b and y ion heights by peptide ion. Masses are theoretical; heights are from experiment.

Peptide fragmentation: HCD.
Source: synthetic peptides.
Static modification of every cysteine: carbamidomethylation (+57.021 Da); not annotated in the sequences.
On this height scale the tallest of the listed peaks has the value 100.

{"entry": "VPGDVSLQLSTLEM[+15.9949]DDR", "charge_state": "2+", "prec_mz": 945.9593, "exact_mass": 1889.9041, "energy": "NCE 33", "data": [[175.119, 31, "y1"], [197.128, 14, "b2"], [254.150, 4, "b3"], [290.146, 37, "y2"], [369.177, 100, "b4"], [405.173, 9, "y3"], [468.245, 24, "b5"], [552.208, 10, "y4"], [555.277, 8, "b6"], [668.361, 8, "b7"], [681.251, 14, "y5"], [794.335, 9, "y6"], [796.420, 12, "b8"], [895.383, 16, "y7"], [896.425, 39, "y16(2+)"], [909.504, 8, "b9"], [982.415, 46, "y8"], [1095.499, 36, "y9"], [1223.557, 29, "y10"], [1336.641, 14, "y11"], [1423.673, 30, "y12"], [1522.742, 4, "y13"], [1601.773, 2, "b15"], [1694.790, 8, "y15"], [1791.843, 1, "y16"]]}

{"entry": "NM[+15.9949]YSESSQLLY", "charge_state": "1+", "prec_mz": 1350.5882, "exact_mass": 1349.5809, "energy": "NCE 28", "data": [[262.086, 72, "b2"], [425.149, 63, "b3"], [512.181, 34, "b4"], [536.308, 5, "y4"], [641.224, 41, "b5"], [728.256, 37, "b6"], [815.288, 14, "b7"], [943.346, 56, "b8"], [1056.430, 100, "b9"], [1089.510, 4, "y9"], [1169.514, 36, "b10"]]}

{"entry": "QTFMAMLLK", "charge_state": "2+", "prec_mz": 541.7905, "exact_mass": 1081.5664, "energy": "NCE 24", "data": [[147.113, 21, "y1"], [230.114, 21, "b2"], [260.197, 18, "y2"], [353.703, 5, "y6(2+)"], [373.281, 18, "y3"], [377.182, 3, "b3"], [427.237, 25, "y7(2+)"], [504.321, 41, "y4"], [575.359, 100, "y5"], [706.399, 54, "y6"], [710.300, 1, "b6"], [853.467, 63, "y7"], [954.515, 12, "y8"]]}

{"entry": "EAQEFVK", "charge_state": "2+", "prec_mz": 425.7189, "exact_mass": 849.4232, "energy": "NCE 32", "data": [[147.113, 100, "y1"], [201.087, 5, "b2"], [246.181, 64, "y2"], [325.679, 2, "y5(2+)"], [329.146, 5, "b3"], [393.250, 49, "y3"], [522.292, 44, "y4"], [650.351, 17, "y5"], [721.388, 7, "y6"]]}

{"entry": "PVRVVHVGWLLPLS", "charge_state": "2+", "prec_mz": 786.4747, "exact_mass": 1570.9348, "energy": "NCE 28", "data": [[197.128, 1, "b2"], [219.134, 4, "y2"], [316.187, 89, "y3"], [353.230, 2, "b3"], [394.250, 2, "b7(2+)"], [422.761, 5, "b8(2+)"], [429.271, 14, "y4"], [515.801, 39, "b9(2+)"], [542.355, 1, "y5"], [551.366, 6, "b5"], [572.343, 93, "b10(2+)"], [628.885, 100, "b11(2+)"], [677.411, 18, "b12(2+)"], [688.425, 8, "b6"], [733.953, 24, "b13(2+)"], [785.456, 2, "y7"], [787.494, 12, "b7"], [844.515, 5, "b8"], [884.524, 2, "y8"], [1021.583, 3, "y9"], [1030.594, 5, "b9"], [1143.679, 13, "b10"], [1256.763, 72, "b11"]]}

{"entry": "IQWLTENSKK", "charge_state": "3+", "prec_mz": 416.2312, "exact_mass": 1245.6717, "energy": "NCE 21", "data": [[147.113, 3, "y1"], [238.645, 2, "y4(2+)"], [242.150, 30, "b2"], [303.166, 1, "y5(2+)"], [353.690, 6, "y6(2+)"], [362.240, 2, "y3"], [410.232, 15, "y7(2+)"], [428.229, 5, "b3"], [476.283, 7, "y4"], [503.272, 100, "y8(2+)"], [541.313, 2, "b4"], [567.301, 27, "y9(2+)"], [605.325, 6, "y5"], [706.373, 19, "y6"], [819.457, 5, "y7"]]}

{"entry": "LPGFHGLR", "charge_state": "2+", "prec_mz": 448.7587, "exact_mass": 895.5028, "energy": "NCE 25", "data": [[175.119, 2, "y1"], [211.144, 3, "b2"], [241.645, 1, "y4(2+)"], [343.690, 7, "y6(2+)"], [345.224, 3, "y3"], [392.217, 100, "y7(2+)"], [415.234, 1, "b4"], [482.283, 6, "y4"], [629.352, 2, "y5"], [686.373, 18, "y6"], [783.426, 10, "y7"]]}

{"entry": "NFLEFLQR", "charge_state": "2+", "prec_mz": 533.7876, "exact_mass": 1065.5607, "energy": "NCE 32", "data": [[175.119, 12, "y1"], [262.119, 32, "b2"], [303.178, 8, "y2"], [375.203, 20, "b3"], [416.262, 12, "y3"], [504.245, 2, "b4"], [563.330, 43, "y4"], [692.373, 80, "y5"], [805.457, 100, "y6"], [952.525, 3, "y7"]]}

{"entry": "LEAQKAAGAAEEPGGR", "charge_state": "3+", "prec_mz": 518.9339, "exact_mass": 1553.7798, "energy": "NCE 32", "data": [[175.119, 3, "y1"], [193.611, 23, "y4(2+)"], [232.140, 1, "y2"], [243.134, 29, "b2"], [289.162, 12, "y3"], [314.171, 3, "b3"], [385.214, 1, "b8(2+)"], [386.215, 100, "y4"], [420.732, 3, "b9(2+)"], [442.230, 3, "b4"], [456.251, 3, "b10(2+)"], [515.257, 28, "y5"], [520.772, 1, "b11(2+)"], [557.286, 14, "y12(2+)"], [570.325, 3, "b5"], [621.315, 2, "y13(2+)"], [641.362, 5, "b6"], [644.300, 28, "y6"], [656.834, 21, "y14(2+)"], [715.337, 18, "y7"], [721.355, 10, "y15(2+)"], [769.420, 5, "b8"], [786.374, 4, "y8"], [840.457, 10, "b9"], [843.396, 15, "y9"], [911.495, 6, "b10"], [914.433, 16, "y10"], [985.470, 16, "y11"], [1040.537, 4, "b11"], [1113.565, 4, "y12"]]}